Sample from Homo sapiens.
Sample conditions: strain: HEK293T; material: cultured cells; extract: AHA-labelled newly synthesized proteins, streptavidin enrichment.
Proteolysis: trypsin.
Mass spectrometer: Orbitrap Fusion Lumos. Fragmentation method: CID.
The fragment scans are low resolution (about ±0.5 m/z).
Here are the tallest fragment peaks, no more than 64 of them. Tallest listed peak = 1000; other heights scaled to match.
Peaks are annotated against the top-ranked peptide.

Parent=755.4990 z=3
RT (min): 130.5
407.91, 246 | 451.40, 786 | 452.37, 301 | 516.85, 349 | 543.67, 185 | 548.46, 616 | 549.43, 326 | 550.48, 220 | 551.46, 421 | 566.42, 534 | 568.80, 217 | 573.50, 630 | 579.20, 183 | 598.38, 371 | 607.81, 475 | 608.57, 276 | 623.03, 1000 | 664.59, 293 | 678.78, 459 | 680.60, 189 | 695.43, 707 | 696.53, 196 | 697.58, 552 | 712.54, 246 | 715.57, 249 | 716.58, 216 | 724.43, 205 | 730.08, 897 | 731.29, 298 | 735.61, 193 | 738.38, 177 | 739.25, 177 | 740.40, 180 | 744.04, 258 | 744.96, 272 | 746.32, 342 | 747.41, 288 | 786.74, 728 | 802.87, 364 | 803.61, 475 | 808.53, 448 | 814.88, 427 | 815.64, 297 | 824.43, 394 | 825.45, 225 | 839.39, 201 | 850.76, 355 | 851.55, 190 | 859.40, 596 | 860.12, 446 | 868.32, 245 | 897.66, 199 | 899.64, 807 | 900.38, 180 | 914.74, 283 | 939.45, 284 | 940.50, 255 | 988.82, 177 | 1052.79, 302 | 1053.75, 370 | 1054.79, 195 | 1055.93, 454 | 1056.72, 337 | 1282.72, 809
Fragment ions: {"451.40": "y1+", "573.50": "y7++", "548.46": "y2+", "859.40": "b10++", "802.87": "b9++", "516.85": "y6++", "746.32": "b8++", "452.37": "y1+ isotope", "988.82": "b4-H2O+"}
Peptide: (+304.21)-K(+304.21)GIVLLEELLPK(+304.21) (fairly confident, 90%)
Modified residues: a TMTpro tag on the N-terminus, a TMTpro tag on K1 and a TMTpro tag on K12
Molecular formula: C88[13C]21H189N17[15N]6O26
Precursor mass error: +2.2 ppm
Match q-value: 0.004
Source protein: Mitochondrial fission 1 protein (FIS1, Q9Y3D6)
Position in protein: 53-64
Protein's organism: Homo sapiens
Neutral mass: 2263.475 Da